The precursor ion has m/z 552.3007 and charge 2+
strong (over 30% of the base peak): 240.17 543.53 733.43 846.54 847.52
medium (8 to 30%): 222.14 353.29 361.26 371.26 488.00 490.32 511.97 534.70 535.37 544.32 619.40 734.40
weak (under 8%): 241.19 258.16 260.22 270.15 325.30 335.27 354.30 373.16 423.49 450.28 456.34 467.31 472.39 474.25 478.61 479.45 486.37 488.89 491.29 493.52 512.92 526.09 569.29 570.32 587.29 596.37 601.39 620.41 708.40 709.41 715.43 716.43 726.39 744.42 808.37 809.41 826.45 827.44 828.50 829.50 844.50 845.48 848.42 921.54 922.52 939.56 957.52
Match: EKLNEETLK 99%
Modifications: none | Precursor error: -0.1 ppm | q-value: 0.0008 | Observed mass: 1102.587 Da
What each peak is:
precursor-H2O 2+: 543.53
y7: 846.54
y6: 733.43
b2-H2O: 240.17
y7 13C: 847.52
y8 2+: 488.00
y6 13C: 734.40
y5: 619.40
y4: 490.32
b3-H2O: 353.29
b3: 371.26
y3: 361.26
y2: 260.22
y6-NH3: 716.43
y5 13C: 620.41
b7-H2O: 826.45
y7-H2O: 828.50
b4-H2O: 467.31
y4 13C: 491.29
y4-H2O: 472.39
y5-H2O: 601.39
b2: 258.16
b8-H2O: 939.56
b7: 844.50
b5-H2O: 596.37
b6-NH3: 726.39

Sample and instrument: The sample: organism: enrichment culture (Acetobacterium wieringae and Comamonas sp.); material: cells; medium: H2/bicarbonate minimal medium; treatment: no isoprene; time: 10 days. Protein digestion was performed with trypsin. Instrument = Orbitrap Fusion Lumos; fragmentation = HCD. Fragments were measured at unit resolution, so match them within 0.5 m/z.